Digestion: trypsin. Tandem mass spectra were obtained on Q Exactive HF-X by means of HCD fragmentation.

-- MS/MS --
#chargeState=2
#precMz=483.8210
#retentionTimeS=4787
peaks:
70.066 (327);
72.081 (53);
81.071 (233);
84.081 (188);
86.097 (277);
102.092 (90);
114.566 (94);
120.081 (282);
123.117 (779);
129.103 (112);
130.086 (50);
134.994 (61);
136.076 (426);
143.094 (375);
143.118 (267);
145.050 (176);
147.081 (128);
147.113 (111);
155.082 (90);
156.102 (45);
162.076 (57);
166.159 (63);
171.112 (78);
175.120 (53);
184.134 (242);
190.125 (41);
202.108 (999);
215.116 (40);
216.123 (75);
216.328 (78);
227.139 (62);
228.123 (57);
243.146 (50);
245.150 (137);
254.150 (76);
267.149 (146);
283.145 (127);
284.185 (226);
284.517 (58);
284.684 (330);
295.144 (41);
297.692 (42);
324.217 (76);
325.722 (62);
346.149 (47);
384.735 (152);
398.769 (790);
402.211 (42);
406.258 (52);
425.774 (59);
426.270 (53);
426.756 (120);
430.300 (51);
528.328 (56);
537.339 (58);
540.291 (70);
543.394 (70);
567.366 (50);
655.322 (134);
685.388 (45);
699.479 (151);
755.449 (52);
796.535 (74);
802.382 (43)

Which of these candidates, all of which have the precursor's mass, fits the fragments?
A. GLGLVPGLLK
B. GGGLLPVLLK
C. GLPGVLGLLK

Best fit: C

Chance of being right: 0.99
Identified fragments: 398.769 [y8(2+)]; 70.066 [imm(P)]; 86.097 [imm(L/I)]; 143.118 [a2]; 84.081 [imm(K-NH3)]; 699.479 [y7]; 129.103 [y1-H2O]; 147.113 [y1]; 171.112 [b2]; 254.150 [PGV internal]; 796.535 [y8]; 543.394 [y5]; 537.339 [b6]; 72.081 [imm(V)]; 430.300 [y4]; 130.086 [y1-NH3]